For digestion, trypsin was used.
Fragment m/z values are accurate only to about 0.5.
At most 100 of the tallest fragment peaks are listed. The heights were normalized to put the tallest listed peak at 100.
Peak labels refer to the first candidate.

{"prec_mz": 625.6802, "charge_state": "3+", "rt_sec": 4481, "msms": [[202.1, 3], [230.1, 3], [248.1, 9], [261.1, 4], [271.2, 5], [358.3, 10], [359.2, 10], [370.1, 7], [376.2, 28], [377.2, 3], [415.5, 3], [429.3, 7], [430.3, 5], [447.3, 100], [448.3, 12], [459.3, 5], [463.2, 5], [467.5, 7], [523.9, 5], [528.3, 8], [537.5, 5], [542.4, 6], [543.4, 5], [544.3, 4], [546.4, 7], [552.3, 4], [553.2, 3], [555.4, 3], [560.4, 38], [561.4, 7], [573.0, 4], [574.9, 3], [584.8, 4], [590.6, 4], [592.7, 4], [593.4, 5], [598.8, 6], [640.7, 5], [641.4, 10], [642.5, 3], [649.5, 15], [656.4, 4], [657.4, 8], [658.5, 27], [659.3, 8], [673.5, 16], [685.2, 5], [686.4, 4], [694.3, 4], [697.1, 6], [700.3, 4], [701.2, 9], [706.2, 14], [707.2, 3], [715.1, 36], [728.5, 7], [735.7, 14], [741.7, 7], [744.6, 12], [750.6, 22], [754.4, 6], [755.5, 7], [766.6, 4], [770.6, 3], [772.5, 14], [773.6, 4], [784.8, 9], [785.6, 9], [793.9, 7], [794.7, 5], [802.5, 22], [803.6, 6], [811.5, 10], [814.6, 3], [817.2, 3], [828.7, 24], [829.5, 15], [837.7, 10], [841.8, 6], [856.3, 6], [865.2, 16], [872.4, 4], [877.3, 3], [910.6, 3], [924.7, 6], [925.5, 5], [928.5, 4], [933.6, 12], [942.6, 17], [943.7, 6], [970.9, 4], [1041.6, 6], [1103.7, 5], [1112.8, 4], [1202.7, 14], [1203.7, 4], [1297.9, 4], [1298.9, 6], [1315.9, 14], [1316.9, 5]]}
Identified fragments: b2 = 202.1, y2 = 248.1, b3-H2O = 271.2, y3-H2O = 358.3, y3-NH3 = 359.2, y3 = 376.2, y3 13C = 377.2, y4-H2O = 429.3, y4 = 447.3, y4 13C = 448.3, b5 = 459.3, y9 2+ = 523.9, b6 = 546.4, y5 = 560.4, y5 13C = 561.4, b7-H2O = 641.4, b13-H2O 2+ = 649.5, b13 2+ = 658.5, y6 = 673.5, b14-H2O 2+ = 706.2, b14 2+ = 715.1, y14 2+ = 744.6, b15 2+ = 750.6, b8-NH3 = 755.5, b8 = 772.5, b8 13C = 773.6, y7 = 802.5, y7 13C = 803.6, b9-H2O = 811.5, y16-H2O 2+ = 828.7, y16 2+ = 837.7, b17 2+ = 865.2, y8 = 933.6, b10 = 942.6, b10 13C = 943.7, y10 = 1103.7, b12 = 1202.7, b12 13C = 1203.7, b13 = 1315.9, b13 13C = 1316.9
Likeliest peptide: NSSVASLIGLMELLAQTK
P(correct): 0.99
Modifications: none
Share of listed intensity explained: 65%
Cleavages seen: 14 of 17
Residues the ladder does not order: N1-S2, S3-V4